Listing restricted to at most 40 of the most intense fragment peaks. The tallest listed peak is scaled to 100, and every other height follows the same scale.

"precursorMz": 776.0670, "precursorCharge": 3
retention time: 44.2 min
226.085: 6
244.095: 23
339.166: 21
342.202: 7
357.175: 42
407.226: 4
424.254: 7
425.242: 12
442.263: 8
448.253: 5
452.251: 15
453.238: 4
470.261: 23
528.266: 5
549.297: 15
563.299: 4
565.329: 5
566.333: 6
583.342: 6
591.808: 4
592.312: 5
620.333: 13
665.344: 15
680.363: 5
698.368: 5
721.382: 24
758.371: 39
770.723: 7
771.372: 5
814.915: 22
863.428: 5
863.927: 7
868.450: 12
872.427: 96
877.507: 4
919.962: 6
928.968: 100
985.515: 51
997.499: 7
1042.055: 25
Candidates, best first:
* ENLLIDLGEFGKEFTATSSVR, confident, 99%
PTMs: none; Calculated monoisotopic mass: 2325.1852 Da; Error: -2.6 ppm; Matched intensity: 92%; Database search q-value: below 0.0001; Neutral mass: 2325.179 Da; Order not fixed by the main ion series: E1-N2, G8-F10, S18-R21
Explained peaks:
226.085: 6 b2-H2O+
244.095: 23 b2+
339.166: 21 b3-H2O+
342.202: 7 int. LID
357.175: 42 b3+
407.226: 4 ?
424.254: 7 ?
425.242: 12 ?
442.263: 8 a4+
448.253: 5 y4+
452.251: 15 b4-H2O+
453.238: 4 b4-NH3+
470.261: 23 b4+
528.266: 5 ?
549.297: 15 y5+
563.299: 4 y10++
565.329: 5 b5-H2O+
566.333: 6 ?
583.342: 6 b5+
591.808: 4 y11++
592.312: 5 y11++ isotope
620.333: 13 y6+
665.344: 15 b12++
680.363: 5 b6-H2O+
698.368: 5 b6+
721.382: 24 y7+
758.371: 39 y14++
770.723: 7 ?
771.372: 5 ?
814.915: 22 y15++
863.428: 5 y16-H2O++
863.927: 7 y16-NH3++
868.450: 12 y8+
872.427: 96 y16++
877.507: 4 ?
919.962: 6 y17-H2O++
928.968: 100 y17++
985.515: 51 y18++
997.499: 7 y9+
1042.055: 25 y19++

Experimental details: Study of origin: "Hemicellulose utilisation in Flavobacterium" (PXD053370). The sample was sourced from Flavobacterium sp. F52. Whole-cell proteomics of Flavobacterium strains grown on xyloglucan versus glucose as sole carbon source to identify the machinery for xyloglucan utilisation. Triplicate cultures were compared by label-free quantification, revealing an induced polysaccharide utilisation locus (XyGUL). Sample details: strain: DSM2064 (UW101); material: whole cells; medium: minimal A medium with xyloglucan. Protease for the digest: trypsin. The mass spectrometer used for acquisition was Orbitrap Fusion.